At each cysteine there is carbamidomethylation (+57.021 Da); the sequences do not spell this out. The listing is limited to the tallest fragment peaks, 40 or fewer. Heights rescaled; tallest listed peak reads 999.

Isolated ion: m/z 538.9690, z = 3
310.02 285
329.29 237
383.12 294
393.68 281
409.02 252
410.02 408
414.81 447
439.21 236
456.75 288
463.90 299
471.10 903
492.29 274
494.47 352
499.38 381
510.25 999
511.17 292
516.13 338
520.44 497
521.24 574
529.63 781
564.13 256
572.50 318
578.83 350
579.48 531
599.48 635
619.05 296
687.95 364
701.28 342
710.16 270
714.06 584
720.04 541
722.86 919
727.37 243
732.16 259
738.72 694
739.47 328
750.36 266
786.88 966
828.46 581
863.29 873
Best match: AVGPYSLVTQQPLGGK
P(correct): 99%
Modified residues: none
Calculated monoisotopic mass: 1613.8777 Da
Share of listed intensity explained: 25%
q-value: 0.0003
Protein match: DNA-directed RNA polymerase subunit beta (rpoB, B2UQY2)
Location: 1176-1191
Measured neutral mass: 1613.885 Da
Peak annotations:
414.81: y8^2+
471.10: y5
521.24: y10^2+
564.13: y11^2+ or b11-18^2+
599.48: y6
722.86: y14^2+
727.37: y7
828.46: y8

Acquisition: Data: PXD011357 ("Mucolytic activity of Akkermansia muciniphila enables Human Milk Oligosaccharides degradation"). In terms of species, the sample is from Akkermansia muciniphila ATCC BAA-835. Conditions of this sample: strain: Muc T (ATCC BAA-835); material: cells; genotype: wild type; medium: basal medium with 0.5% purified mucin; time: 15 h. Digestion protease: trypsin. Setup: LTQ Orbitrap, CID. Low-resolution MS/MS; allow 0.5 m/z on fragment masses.